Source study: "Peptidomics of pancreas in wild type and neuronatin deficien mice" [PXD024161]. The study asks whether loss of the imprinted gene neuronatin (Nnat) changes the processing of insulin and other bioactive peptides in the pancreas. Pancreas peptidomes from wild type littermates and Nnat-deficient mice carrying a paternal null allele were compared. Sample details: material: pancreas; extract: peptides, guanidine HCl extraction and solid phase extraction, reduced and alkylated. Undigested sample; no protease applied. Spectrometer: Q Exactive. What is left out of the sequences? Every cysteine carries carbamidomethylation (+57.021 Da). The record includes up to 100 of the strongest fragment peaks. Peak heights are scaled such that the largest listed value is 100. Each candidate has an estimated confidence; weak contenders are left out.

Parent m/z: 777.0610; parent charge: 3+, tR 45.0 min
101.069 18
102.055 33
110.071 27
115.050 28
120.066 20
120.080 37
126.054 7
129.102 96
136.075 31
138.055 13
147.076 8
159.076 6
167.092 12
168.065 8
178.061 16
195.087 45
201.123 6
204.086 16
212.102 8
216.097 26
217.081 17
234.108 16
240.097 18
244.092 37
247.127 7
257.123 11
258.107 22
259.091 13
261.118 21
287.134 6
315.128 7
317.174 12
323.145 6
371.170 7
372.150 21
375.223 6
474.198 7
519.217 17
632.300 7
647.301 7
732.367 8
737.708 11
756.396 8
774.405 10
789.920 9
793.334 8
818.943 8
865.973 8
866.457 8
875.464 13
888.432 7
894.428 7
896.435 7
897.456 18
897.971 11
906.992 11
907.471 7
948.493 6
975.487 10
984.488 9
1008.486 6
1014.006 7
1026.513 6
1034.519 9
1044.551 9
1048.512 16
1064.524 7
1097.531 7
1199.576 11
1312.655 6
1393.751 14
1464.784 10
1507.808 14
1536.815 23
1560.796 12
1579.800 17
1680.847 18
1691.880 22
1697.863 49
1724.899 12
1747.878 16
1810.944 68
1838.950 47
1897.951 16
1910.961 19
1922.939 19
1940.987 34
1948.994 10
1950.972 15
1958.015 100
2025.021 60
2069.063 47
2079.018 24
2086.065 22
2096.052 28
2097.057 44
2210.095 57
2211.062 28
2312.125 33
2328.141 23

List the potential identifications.
1) GGEQFIDAAKIIRHPNYNANT (99%)

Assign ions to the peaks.
y1 at 120.066 | y2 at 234.108 | y7 at 793.334 | y10 at 1199.576 | y11 at 1312.655 | y13^2 at 756.396 | y15 at 1697.863 | y16 at 1810.944 | y17 at 1958.015 | y18 at 2086.065 | b2 at 115.050 | b3 at 244.092 | b4 at 372.150 | b5 at 519.217 | b6 at 632.300 | b14 at 1536.815 | b17 at 1910.961 | b18 at 2025.021 | b19 at 2096.052 | b20 at 2210.095 | y1-18 at 102.055 | y2-17 at 217.081 | y3-18 at 287.134 | y15-17 at 1680.847 | y16-17^2 at 897.456 | y17-17 at 1940.987 | y18-17 at 2069.063 | y18-18^2 at 1034.519 | b19-17 at 2079.018 | a3 at 216.097 | int. PN at 212.102 | int. EQ-18 at 240.097 | int. EQ at 258.107 | int. GEQ at 315.128 | Imm-H at 110.071 | Imm-F at 120.080 | Imm-Y at 136.075 | b19 M+1 at 2097.057

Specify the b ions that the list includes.
b2, b3, b4, b5, b6, b14, b17, b18, b19 and b20.